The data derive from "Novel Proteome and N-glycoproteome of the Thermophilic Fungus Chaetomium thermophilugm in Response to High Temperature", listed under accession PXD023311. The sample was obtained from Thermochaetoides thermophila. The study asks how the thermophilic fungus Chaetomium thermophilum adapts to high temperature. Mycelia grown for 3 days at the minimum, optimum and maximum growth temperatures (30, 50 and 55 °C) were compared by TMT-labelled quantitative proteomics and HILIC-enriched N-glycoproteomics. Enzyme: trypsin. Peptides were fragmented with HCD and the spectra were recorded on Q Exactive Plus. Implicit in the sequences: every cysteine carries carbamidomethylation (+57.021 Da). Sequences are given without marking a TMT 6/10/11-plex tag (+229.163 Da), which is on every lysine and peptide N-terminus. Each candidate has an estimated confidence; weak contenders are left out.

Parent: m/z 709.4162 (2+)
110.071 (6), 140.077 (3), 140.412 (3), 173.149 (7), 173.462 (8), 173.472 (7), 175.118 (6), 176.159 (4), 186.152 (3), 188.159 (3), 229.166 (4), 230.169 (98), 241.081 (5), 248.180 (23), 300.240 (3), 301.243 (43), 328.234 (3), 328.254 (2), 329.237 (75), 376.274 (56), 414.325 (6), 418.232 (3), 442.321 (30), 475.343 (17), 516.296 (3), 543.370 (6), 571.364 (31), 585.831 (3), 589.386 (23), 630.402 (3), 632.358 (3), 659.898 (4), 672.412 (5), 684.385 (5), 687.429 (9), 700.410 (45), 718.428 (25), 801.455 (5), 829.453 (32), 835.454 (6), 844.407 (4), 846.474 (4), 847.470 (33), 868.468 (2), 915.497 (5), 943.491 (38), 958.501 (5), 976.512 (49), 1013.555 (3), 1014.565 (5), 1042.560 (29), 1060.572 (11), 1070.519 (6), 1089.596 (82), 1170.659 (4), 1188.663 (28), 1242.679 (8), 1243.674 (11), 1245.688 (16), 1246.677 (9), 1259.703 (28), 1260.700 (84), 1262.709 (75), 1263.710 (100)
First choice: VIEEENVK (confidence 99%)
Formula: C57[13C]8H110N12[15N]2O20; Backbone bonds with an ion: 7 of 7; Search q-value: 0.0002; Protein match: Replication factor C subunit 3 (CTHT_0000720, G0RYV6); Residues: 221-228; Organism: Chaetomium thermophilum; Observed mass: 1416.818 Da
Interpreted peaks:
mz,ion
230.17,intact tag
301.24,a1
329.24,b1
376.27,y1
414.33,a2
442.32,b2
475.34,y2
543.37,a3
571.36,b3
589.39,y3
672.41,a4
700.41,b4
718.43,y4
801.46,a5
829.45,b5
847.47,y5
915.50,a6
943.49,b6
958.50,y6-H2O
976.51,y6
1014.57,a7
1042.56,b7
1089.60,y7